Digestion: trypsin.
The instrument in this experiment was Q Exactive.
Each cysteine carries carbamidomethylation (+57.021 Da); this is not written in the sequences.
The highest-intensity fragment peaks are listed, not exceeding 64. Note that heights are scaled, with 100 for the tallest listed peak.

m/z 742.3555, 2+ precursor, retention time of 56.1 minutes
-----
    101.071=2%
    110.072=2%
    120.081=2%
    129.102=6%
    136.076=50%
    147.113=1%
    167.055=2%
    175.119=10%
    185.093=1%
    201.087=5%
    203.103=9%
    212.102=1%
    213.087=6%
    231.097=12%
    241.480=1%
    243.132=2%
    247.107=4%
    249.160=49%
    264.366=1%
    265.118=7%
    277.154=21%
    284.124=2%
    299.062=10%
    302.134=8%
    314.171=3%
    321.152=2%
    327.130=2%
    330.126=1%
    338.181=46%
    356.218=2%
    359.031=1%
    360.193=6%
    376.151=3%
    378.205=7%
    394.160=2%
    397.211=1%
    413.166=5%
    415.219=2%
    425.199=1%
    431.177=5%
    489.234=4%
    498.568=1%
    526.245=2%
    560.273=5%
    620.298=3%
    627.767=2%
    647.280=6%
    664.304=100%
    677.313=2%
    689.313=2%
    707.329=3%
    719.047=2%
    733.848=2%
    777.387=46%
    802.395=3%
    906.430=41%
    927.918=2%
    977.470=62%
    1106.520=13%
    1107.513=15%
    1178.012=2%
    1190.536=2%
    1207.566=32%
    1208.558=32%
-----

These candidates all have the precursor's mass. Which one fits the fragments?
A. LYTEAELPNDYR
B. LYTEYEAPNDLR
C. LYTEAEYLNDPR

Select A (LYTEAELPNDYR). Matching the b and y ions to the spectrum gives 12 for A, 7 for B and 10 for C.

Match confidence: confident
What each peak is: 175.119 y1+, 338.181 y2+, 664.304 y5+, 777.387 y6+, 906.430 y7+, 977.470 y8+, 489.234 y8++, 1106.520 y9+, 1207.566 y10+, 277.154 b2+, 378.205 b3+, 707.329 b6+, 321.152 y2-NH3+, 647.280 y5-NH3+, 1190.536 y10-NH3+, 360.193 b3-H2O+, 560.273 b5-H2O+, 689.313 b6-H2O+, 802.395 b7-H2O+, 249.160 a2+, 733.848 parent-NH3++, 201.087 int(EA), 203.103 int(TE-CO), 212.102 int(PN), 213.087 int(TE-H2O), 231.097 int(TE), 243.132 int(EL), 247.107 int(YT-H2O), 265.118 int(YT), 284.124 int(TEA-H2O), 302.134 int(TEA), 314.171 int(AEL), 327.130 int(PND), 376.151 int(YTE-H2O), 394.160 int(YTE), 431.177 int(TEAE), 136.076 imm Y